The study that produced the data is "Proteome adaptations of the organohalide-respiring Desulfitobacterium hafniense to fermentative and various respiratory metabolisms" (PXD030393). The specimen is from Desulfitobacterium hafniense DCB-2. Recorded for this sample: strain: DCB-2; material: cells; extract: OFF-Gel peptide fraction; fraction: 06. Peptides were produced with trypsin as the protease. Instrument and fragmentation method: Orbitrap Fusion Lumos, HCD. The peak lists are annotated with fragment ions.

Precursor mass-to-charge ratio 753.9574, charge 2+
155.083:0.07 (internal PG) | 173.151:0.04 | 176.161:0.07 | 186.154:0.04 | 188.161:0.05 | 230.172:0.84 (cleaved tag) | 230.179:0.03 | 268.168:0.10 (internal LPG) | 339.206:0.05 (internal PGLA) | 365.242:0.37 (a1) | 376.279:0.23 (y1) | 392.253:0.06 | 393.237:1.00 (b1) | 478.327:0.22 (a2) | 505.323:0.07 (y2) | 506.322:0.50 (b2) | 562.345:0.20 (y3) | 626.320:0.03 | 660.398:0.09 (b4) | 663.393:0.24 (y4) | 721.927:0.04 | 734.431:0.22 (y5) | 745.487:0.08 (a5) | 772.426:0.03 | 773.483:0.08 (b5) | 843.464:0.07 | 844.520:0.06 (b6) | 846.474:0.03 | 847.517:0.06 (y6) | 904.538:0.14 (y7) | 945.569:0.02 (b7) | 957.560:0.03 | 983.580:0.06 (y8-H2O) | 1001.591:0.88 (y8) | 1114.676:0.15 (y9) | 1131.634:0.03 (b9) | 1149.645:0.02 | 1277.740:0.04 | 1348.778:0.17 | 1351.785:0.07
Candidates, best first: {"[TMT6plex]-YLPGLATGEK[TMT6plex]": "confident"}
Intensity explained: 88%; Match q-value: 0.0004; Protein match: Acyl-CoA dehydrogenase domain protein (Dhaf_4530, B8FWN3); Location: 133-142; Organism: Desulfitobacterium hafniense; Neutral mass: 1505.900 Da